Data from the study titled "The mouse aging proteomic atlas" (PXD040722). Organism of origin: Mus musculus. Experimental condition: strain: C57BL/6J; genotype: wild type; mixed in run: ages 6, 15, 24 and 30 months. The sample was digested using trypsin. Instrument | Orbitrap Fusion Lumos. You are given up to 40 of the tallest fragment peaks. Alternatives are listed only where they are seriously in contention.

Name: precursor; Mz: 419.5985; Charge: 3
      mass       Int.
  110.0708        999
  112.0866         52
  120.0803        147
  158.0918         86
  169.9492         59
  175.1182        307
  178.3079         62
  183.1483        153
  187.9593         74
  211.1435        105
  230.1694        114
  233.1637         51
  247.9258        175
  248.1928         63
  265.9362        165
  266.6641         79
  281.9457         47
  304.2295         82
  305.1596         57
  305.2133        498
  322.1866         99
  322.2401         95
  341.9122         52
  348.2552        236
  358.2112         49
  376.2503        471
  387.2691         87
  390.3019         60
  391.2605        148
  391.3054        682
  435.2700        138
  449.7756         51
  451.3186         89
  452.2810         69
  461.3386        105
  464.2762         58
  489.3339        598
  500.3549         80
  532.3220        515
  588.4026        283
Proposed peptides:
- (tmtpro)-ALVHPLFR 99%
Elemental formula: C54[13C]7H98N14[15N]2O12; Precursor mass error: +0.9 ppm; Matched intensity: 68%; Bonds covered: 7 of 7
Ions assigned: {"y1": 175.1182, "y2": 322.1866, "y3": 435.2700, "y4": 532.3220, "y4 2+": 266.6641, "b1": 376.2503, "b2": 489.3339, "b3": 588.4026, "y1-NH3": 158.0918, "y2-NH3": 305.1596, "a1": 348.2552, "a2": 461.3386, "int(PL-CO)": 183.1483, "int(PL)": 211.1435, "int(PLF)": 358.2112, "immonium H": 110.0708, "immonium R-NH3": 112.0866, "immonium F": 120.0803, "whole tag": 305.2133}